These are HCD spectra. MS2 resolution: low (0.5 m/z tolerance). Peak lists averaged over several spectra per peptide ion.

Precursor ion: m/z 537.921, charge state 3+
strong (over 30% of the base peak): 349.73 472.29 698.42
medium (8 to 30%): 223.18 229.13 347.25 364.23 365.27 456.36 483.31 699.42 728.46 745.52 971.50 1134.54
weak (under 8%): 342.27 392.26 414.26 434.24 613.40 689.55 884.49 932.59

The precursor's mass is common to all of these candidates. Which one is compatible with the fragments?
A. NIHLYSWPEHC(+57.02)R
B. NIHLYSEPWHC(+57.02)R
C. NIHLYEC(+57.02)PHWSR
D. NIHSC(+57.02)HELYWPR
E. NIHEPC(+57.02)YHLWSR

NIHLYSWPEHC(+57.02)R (A). For the b and y ions, the match counts are 9 for A, 7 for B, 3 for C, 2 for D and 3 for E.

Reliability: 99%
Identified fragments:
472.29 y3
698.42 y5
349.73 y5^2
884.49 y6
971.50 y7
1134.54 y8
365.27 b3
728.46 b6
456.36 y10-18^3
347.25 b3-18
613.40 a5
699.42 y5 13C